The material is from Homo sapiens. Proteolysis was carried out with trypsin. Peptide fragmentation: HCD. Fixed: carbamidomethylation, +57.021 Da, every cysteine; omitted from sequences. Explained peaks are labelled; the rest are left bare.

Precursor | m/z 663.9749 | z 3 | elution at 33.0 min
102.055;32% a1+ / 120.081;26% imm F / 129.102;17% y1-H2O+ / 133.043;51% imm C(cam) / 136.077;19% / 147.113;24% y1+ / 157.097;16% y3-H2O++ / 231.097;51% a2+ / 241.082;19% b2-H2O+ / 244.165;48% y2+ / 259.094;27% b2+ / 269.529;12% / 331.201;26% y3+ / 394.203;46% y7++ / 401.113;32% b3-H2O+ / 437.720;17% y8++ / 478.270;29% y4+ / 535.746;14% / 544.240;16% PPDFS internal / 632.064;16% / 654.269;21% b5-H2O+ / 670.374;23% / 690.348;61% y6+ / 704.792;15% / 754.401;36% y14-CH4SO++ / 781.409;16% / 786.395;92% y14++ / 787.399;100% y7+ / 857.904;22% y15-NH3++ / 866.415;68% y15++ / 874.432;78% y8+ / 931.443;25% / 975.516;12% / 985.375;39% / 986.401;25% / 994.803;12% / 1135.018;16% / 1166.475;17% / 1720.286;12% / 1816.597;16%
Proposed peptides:
  EECPRPM[+15.9949]SISPPDFSPK (99%)
Modified residues: oxidation on M7 | Formula: C85H132N22O29S2 | Monoisotopic mass: 1988.8972 Da | Mass error: +2.8 ppm | Bond coverage: 9 of 16 | Protein match: Microtubule-associated protein 1B (MAP1B, P46821) | Residues: 1611-1627 | Taxon: Homo sapiens | Residues whose order the peaks leave open: P4-I9, P12-D13